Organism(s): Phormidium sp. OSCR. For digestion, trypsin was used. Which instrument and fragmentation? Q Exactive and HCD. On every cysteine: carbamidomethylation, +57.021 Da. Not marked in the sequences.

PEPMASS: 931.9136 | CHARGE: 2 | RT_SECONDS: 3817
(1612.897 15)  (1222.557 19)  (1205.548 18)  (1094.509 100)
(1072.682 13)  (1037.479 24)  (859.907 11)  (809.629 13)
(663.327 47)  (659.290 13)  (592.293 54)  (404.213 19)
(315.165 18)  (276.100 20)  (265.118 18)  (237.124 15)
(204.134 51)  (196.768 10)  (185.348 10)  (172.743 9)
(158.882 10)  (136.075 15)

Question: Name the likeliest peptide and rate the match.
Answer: YTTQM[Oxidation]QGPNYASTAEGK
Confidence in the match: 99%

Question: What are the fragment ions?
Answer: y2+ at 204.134 | y4+ at 404.213 | y6+ at 592.293 | y7+ at 663.327 | y10+ at 1037.479 | y11+ at 1094.509 | y12+ at 1222.557 | b2+ at 265.118 | y3-H2O+ at 315.165 | y12-NH3+ at 1205.548 | a2+ at 237.124 | internal QM[Oxidation] at 276.100 | Y immonium at 136.075

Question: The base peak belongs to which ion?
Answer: m/z 1094.509 corresponds to y11+, i.e. the last 11 residues (GPNYASTAEGK), charge 1+.